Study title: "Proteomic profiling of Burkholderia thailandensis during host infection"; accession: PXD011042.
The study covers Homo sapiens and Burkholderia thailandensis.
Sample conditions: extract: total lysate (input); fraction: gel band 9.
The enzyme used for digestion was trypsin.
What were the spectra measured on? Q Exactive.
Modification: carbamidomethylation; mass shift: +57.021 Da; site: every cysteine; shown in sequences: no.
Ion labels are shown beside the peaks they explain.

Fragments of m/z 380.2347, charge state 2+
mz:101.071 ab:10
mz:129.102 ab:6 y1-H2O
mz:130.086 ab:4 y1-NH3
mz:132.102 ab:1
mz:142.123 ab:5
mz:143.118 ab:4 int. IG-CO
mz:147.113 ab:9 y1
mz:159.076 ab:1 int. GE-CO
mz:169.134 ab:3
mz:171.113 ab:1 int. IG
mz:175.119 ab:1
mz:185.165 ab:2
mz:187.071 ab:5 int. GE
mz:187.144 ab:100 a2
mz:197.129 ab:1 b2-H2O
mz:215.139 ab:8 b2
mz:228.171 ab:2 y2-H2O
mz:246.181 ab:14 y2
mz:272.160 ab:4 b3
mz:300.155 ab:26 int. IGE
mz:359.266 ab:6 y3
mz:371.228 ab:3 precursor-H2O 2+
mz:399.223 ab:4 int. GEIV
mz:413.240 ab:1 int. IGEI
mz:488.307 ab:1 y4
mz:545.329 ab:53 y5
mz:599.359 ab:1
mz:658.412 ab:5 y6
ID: TIGEIVK
Confidence: high
Calculated monoisotopic mass: 758.4538 Da
Intensity explained: 92%
Bond coverage: 6 of 6
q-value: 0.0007
Protein match: 2-dehydro-3-deoxy-phosphogluconate aldolase (eda, A0AAW9CT32)
Protein positions: 3-9
Neutral mass: 758.455 Da
Order not shown by the fragments: none